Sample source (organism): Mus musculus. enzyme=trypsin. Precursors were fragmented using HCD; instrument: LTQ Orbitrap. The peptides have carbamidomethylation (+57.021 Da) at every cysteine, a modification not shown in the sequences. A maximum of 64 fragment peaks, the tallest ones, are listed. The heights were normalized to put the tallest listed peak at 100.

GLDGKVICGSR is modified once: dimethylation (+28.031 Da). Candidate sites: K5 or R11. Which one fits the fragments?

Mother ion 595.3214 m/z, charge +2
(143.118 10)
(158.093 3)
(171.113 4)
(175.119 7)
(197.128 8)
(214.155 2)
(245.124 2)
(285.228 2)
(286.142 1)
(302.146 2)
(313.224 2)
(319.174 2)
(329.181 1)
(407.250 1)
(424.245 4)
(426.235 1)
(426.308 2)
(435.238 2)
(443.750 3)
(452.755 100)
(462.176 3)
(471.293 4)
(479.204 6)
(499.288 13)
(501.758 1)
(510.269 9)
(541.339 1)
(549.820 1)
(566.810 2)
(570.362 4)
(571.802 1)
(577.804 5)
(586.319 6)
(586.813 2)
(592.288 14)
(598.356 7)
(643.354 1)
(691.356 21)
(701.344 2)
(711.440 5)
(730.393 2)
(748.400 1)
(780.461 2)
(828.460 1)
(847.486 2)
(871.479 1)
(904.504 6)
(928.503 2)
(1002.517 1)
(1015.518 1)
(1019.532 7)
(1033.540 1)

K5 is the site: GLDGK(me2)VICGSR. The site that agrees with b5 at 499.288, y5 at 592.288 and y6 at 691.356 is K5 and not R11.

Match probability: 0.90
Interpreted peaks: 452.755 [y8^2], 691.356 [y6], 592.288 [y5], 499.288 [b5], 143.118 [a2], 510.269 [y9^2], 1019.532 [y9], 598.356 [b6], 175.119 [y1], 479.204 [y4], 586.319 [parent-H2O^2], 904.504 [y8], 711.440 [b7], 471.293 [a5], 424.245 [y7^2], 570.362 [a6], 171.113 [b2], 462.176 [y4-NH3], 158.093 [y1-NH3], 443.750 [y8-H2O^2], 586.813 [parent-NH3^2], 426.308 [int GK(me2)VI], 319.174 [y3], 847.486 [y7], 313.224 [int GK(me2)V], 566.810 [y10^2], 302.146 [y3-NH3], 214.155 [int GK(me2)], 245.124 [y2-NH3], 871.479 [b8], 1015.518 [b10], 501.758 [y9-NH3^2], 329.181 [int DGK(me2)], 286.142 [b3]